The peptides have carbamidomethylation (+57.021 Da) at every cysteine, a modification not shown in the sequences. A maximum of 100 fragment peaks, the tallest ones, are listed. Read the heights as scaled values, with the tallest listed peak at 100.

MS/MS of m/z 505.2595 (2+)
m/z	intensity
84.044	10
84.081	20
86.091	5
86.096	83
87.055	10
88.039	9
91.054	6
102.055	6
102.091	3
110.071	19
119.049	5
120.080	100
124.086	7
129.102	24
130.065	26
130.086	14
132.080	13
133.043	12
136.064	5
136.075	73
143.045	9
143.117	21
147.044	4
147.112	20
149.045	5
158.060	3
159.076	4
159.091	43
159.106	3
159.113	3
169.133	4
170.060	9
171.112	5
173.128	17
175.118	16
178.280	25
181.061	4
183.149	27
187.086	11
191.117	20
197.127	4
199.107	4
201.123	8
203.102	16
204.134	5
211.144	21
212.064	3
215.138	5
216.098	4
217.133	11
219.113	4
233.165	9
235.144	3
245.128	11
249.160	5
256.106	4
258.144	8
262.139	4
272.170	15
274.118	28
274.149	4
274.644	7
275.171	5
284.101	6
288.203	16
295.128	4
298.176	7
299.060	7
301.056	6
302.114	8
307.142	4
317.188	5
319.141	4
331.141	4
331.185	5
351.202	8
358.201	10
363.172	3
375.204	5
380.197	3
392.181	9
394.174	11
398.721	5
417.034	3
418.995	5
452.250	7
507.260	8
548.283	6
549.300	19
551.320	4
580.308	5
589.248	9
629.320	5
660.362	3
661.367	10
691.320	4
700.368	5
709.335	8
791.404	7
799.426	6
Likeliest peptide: AFGNILSCK
Assignment confidence: tentative, 60%
Observed mass: 1008.504 Da
What each peak is: imm. K-NH3 at 84.081 | imm. L/I at 86.096 | imm. N at 87.055 | imm. F at 120.080 | y1-H2O at 129.102 | y1-NH3 at 130.086 | imm. C(cam) at 133.043 | y1 at 147.112 | a2 at 191.117 | b2 at 219.113 | y4-H2O 2+ at 245.128 | y2 at 307.142 | int FGN at 319.141 | y3 at 394.174 | y4 at 507.260 | y7 at 791.404

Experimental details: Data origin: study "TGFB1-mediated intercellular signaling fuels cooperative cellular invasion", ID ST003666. Biological source: Homo sapiens. Recorded for this sample: material: conditioned medium; strain: follower subpopulation. The protease here was trypsin. Mass spectrometer: Thermo Orbitrap Fusion Lumos Tribrid. Fragmentation method: HCD.